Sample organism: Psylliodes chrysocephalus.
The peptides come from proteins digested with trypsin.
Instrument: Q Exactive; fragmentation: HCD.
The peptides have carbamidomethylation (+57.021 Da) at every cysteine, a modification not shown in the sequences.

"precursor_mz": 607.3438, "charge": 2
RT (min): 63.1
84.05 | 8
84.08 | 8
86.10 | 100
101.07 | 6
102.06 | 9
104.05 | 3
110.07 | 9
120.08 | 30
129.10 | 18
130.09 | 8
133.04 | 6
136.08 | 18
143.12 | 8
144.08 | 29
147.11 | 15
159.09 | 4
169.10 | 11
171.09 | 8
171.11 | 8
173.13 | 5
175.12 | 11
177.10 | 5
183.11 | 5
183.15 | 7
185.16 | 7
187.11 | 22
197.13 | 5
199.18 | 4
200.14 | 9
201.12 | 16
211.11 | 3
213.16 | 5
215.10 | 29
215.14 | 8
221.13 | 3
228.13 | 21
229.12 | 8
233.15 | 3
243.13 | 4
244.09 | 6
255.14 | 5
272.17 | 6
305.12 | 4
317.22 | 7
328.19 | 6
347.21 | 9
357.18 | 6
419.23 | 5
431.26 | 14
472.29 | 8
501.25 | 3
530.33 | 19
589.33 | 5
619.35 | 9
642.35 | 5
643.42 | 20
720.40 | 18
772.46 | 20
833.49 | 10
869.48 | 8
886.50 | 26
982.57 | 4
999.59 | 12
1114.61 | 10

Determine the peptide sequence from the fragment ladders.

Precursor record: m/z 607.3438 | charge 2+ | neutral mass 1212.673 Da.

The y series goes from the C-terminus, and its starting value is water plus a proton (19.018):
y1 147.11: +128.09 = K
y3 317.22: +170.11 = a gap, perhaps A + V, or G + L/I
y4 431.26: +114.04 = N
y5 530.33: +99.07 = V
y6 643.42: +113.09 = L/I
y7 772.46: +129.04 = E
y8 886.50: +114.04 = N
y9 999.59: +113.09 = L/I
y10 1114.61: +115.02 = D
Intact peptide (MH+) less the final y ion: 99.07 = V

From a start of one proton (1.007), the b ions read from the N-terminal end:
b2 215.10: +214.09 = a gap, perhaps D + V
b3 328.19: +113.09 = L/I

These steps get as far as VDLNELVN(170.11 Da)K, leaving the gaps open. Any L could be I.

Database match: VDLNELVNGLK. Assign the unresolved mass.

170.11 = GL (calculated 170.106)
The whole peptide comes to 1212.671 Da, against 1212.673 measured.

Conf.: 99%
What each peak is: {"86.10": "L/I immonium", "215.10": "b2", "886.50": "y8", "187.11": "a2", "643.42": "y6", "772.46": "y7", "530.33": "y5", "129.10": "y1-H2O", "201.12": "int(DL-CO)", "147.11": "y1", "431.26": "y4", "999.59": "y9", "1114.61": "y10", "102.06": "E immonium", "171.11": "int(GL)", "84.08": "K-NH3 immonium", "84.05": "E-H2O immonium", "869.48": "y8-NH3", "130.09": "y1-NH3", "229.12": "int(DL)", "215.14": "int(EL-CO)", "143.12": "int(GL-CO)", "185.16": "int(LV-CO)", "317.22": "y3", "357.18": "int(LNE)", "328.19": "b3", "244.09": "int(NE)", "213.16": "int(LV)", "243.13": "int(EL)", "982.57": "y9-NH3"}
Apparently also in the isolation window: LNNSGLCQVITFTVPR (3+, m/z 606.99): y1 175.12, b2 228.13, y2 272.17, y4 472.29, y5 619.35, y6 720.40, y7 833.49